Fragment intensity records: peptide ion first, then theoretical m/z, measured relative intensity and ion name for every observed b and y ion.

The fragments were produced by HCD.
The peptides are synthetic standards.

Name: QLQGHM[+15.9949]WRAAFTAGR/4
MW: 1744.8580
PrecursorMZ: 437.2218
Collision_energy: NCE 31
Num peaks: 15
175.119 42 y1
232.140 48 y2
242.150 6 b2
303.178 100 y3
404.225 72 y4
425.238 18 y8(2+)
440.552 7 y11(3+)
459.560 12 y12(3+)
518.278 74 y9(2+)
551.294 27 y5
591.795 32 y10(2+)
622.331 7 y6
660.325 7 y11(2+)
688.836 6 y12(2+)
693.368 18 y7

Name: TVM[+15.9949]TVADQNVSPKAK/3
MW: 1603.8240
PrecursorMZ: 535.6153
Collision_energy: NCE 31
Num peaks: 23
147.113 18 y1
201.123 77 b2
218.150 18 y2
265.668 5 y5(2+)
346.245 10 y3
348.159 43 b3
436.253 6 y8(2+)
443.298 66 y4
449.206 9 b4
493.767 6 y9(2+)
529.285 36 y10(2+)
530.330 100 y5
548.275 7 b5
578.820 23 y11(2+)
619.312 5 b6
694.348 22 b13(2+)
702.861 76 y13(2+)
734.339 6 b7
743.441 32 y7
871.500 14 y8
986.527 21 y9
1057.564 49 y10
1156.632 13 y11

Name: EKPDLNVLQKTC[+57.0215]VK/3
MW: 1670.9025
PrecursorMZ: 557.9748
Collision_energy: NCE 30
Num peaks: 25
147.113 8 y1
246.181 2 y2
258.145 5 b2
318.181 1 y5(2+)
382.210 1 y6(2+)
398.714 1 b7(2+)
406.212 2 y3
438.752 2 y7(2+)
488.286 1 y8(2+)
507.260 8 y4
519.285 1 b9(2+)
545.308 3 y9(2+)
601.850 11 y10(2+)
635.354 10 y5
659.363 7 y11(2+)
697.352 2 b6
707.890 100 y12(2+)
763.406 13 b13(2+)
763.413 13 y6
796.420 2 b7
876.497 14 y7
975.566 4 y8
1089.609 4 y9
1202.693 1 y10
1317.719 1 y11

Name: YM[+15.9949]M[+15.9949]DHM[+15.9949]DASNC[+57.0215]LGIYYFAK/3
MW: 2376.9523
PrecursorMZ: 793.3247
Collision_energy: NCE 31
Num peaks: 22
147.113 15 y1
218.150 17 y2
311.106 6 b2
355.617 2 b5(2+)
365.218 29 y3
486.648 14 b7(2+)
522.167 8 b8(2+)
528.282 21 y4
565.683 5 b9(2+)
622.704 18 b10(2+)
691.345 41 y5
702.720 11 b11(2+)
710.227 4 b5
804.429 12 y6
861.451 100 y7
972.290 5 b7
974.535 31 y8
1043.327 6 b8
1134.565 11 y9
1244.402 7 b10
1248.608 3 y10
1335.640 2 y11

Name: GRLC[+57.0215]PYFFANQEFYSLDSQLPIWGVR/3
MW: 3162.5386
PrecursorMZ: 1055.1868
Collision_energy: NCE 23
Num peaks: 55
175.119 9 y1
214.130 1 b2
274.187 2 y2
327.214 1 b3
331.209 22 y3
364.216 2 y6(2+)
420.758 1 y7(2+)
447.718 1 b7(2+)
487.245 8 b4
517.288 18 y4
521.252 2 b8(2+)
556.771 1 b9(2+)
584.297 1 b5
613.792 2 b10(2+)
630.372 3 y5
642.359 1 y11(2+)
677.822 5 b11(2+)
685.875 1 y12(2+)
727.425 100 y6
742.343 13 b12(2+)
747.361 6 b6
767.407 2 y13(2+)
815.877 10 b13(2+)
840.509 27 y7
894.429 10 b7
897.409 10 b14(2+)
905.462 1 y15(2+)
940.925 7 b15(2+)
968.568 10 y8
997.467 6 b16(2+)
1026.513 1 y17(2+)
1041.497 7 b8
1062.031 1 y18(2+)
1098.496 5 b18(2+)
1112.535 8 b9
1135.566 1 y19(2+)
1162.526 7 b19(2+)
1170.627 29 y10
1219.068 13 b20(2+)
1226.578 4 b10
1267.594 1 b21(2+)
1283.711 9 y11
1324.136 1 b22(2+)
1339.158 1 y22(2+)
1354.636 3 b11
1370.743 15 y12
1417.176 1 b23(2+)
1445.687 1 b24(2+)
1483.679 5 b12
1533.806 6 y13
1630.747 4 b13
1680.874 3 y14
1793.810 2 b14
1809.917 1 y15
1880.842 1 b15

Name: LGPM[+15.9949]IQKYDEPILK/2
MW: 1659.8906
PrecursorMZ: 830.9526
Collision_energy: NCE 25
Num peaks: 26
147.113 23 y1
260.197 48 y2
373.281 3 y3
415.201 17 b4
470.334 69 y4
528.285 19 b5
596.289 3 b10(2+)
599.376 57 y5
644.816 23 b11(2+)
656.344 15 b6
697.373 3 y11(2+)
701.358 30 b12(2+)
714.403 31 y6
745.900 100 y12(2+)
757.900 27 b13(2+)
774.411 36 y13(2+)
784.439 10 b7
877.467 20 y7
947.502 4 b8
1005.562 20 y8
1062.529 43 b9
1133.620 30 y9
1191.571 37 b10
1246.704 12 y10
1401.708 25 b12
1514.792 12 b13

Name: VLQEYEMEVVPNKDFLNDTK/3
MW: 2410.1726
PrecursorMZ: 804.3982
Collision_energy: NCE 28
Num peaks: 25
147.113 17 y1
213.160 53 b2
248.160 30 y2
341.218 22 b3
363.187 5 y3
470.261 5 b4
477.230 6 y4
590.314 5 y5
596.304 71 y10(2+)
645.838 27 y11(2+)
695.372 5 y12(2+)
737.383 12 y6
759.894 8 y13(2+)
762.367 19 b6
825.414 36 y14(2+)
852.410 9 y7
889.935 35 y15(2+)
971.467 59 y16(2+)
1022.450 7 b8
1035.988 73 y17(2+)
1082.517 8 b18(2+)
1100.017 63 y18(2+)
1156.559 14 y19(2+)
1191.600 100 y10
1290.669 22 y11

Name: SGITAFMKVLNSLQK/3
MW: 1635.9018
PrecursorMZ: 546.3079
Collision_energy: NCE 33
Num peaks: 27
145.061 17 b2
147.113 16 y1
258.145 33 b3
275.171 15 y2
359.193 10 b4
388.255 4 y3
430.230 3 b5
465.293 17 y8(2+)
475.287 11 y4
530.813 13 y9(2+)
589.330 26 y5
604.347 34 y10(2+)
639.866 40 y11(2+)
681.876 9 b13(2+)
690.389 100 y12(2+)
702.414 37 y6
708.339 1 b7
746.931 13 y13(2+)
775.442 15 y14(2+)
801.483 40 y7
836.433 1 b8
929.578 24 y8
935.502 3 b9
1060.618 12 y9
1207.687 5 y10
1278.724 2 y11
1379.771 1 y12